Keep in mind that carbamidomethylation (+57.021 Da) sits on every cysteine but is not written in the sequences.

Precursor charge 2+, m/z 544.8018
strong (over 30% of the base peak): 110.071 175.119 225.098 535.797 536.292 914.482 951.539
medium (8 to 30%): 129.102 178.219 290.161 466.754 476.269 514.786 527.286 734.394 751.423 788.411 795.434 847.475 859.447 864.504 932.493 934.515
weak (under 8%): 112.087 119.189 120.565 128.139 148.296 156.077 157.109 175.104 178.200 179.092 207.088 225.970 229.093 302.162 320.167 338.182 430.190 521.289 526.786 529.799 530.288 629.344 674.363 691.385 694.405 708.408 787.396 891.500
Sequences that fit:
1. HSIGYSIRR (high, 99%)
Molecular formula: C47H77N17O13
Calculated monoisotopic mass: 1087.5887 Da
Mass error: +0.3 ppm
Bonds covered: 5 of 8
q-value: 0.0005
Measured neutral mass: 1087.589 Da
Order not shown by the fragments: Y5-R8
Matched peaks: y1+ 175.119, y5+ 694.405, y6+ 751.423, y7+ 864.504, y8+ 951.539, y8++ 476.269, b2+ 225.098, b3+ 338.182, b8+ 914.482, y1-H2O+ 157.109, y6-NH3+ 734.394, y7-NH3+ 847.475, y8-NH3+ 934.515, b2-H2O+ 207.088, prec-H2O++ 535.797, prec-NH3++ 536.292, immonium H 110.071, immonium R-NH3 112.087

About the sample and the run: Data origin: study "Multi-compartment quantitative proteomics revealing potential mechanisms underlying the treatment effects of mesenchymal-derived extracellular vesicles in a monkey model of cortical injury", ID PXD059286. The sample comes from Macaca mulatta. The sample: material: depleted plasma; health: cortical injury of primary motor cortex; time: 14 days after injury (before second infusion). The peptides result from digestion with trypsin. MS2 spectra: HCD, acquired on Orbitrap Fusion Lumos.